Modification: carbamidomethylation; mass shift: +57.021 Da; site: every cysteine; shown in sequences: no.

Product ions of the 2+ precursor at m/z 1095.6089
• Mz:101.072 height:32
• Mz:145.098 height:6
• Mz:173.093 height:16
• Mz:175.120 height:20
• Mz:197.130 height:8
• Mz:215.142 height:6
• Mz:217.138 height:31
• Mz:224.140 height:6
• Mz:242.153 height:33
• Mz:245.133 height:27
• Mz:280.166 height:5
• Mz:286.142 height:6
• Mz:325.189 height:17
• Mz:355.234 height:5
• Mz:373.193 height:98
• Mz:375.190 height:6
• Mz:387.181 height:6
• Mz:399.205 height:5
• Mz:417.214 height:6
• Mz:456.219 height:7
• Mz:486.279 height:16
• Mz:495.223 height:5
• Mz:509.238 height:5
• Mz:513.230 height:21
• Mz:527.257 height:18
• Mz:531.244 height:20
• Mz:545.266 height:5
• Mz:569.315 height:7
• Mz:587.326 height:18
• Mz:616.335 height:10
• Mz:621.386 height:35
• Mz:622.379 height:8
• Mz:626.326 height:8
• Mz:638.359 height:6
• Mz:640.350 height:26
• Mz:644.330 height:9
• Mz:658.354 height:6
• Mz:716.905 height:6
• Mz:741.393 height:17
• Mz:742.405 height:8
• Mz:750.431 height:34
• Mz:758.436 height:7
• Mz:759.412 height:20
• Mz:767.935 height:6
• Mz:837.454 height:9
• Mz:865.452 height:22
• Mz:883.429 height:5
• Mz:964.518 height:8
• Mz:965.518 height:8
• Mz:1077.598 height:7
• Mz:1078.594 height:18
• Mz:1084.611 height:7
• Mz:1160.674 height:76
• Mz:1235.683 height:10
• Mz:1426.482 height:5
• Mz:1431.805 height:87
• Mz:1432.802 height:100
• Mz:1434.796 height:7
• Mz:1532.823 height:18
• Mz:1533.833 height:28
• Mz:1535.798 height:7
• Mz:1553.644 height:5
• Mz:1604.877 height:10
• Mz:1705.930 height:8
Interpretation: MIQLTATPVSALVDEPVHIR (firm)
Modified residues: none
Elemental formula: C97H164N26O29S
Monoisotopic mass: 2189.1878 Da
Precursor mass error: +7.0 ppm
Explained intensity: 60%
Bond coverage: 11 of 19
Taxon: Homo sapiens
Stretches of unproven order: M1-I2, A6-T7, P8-V9, S10-L12, P16-I19
Annotation:
mz,ion
101.072,immonium Q
145.098,int TA-CO
173.093,int TA
175.120,y(1)
197.130,int PV
215.142,int LT
217.138,a(2)
242.153,int IQ
245.133,b(2)
355.234,int IQL
373.193,b(3)
486.279,b(4)
569.315,b(5)-H2O
587.326,b(5)
621.386,y(5)
640.350,b(6)-H2O
750.431,y(6)
759.412,b(7)
865.452,y(7)
964.518,y(8)
965.518,y(8) isotope
1235.683,y(11)
1431.805,y(13)
1432.802,y(13) isotope

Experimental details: Organism(s): Homo sapiens. Protease used: trypsin. Note that fragmentation was by HCD.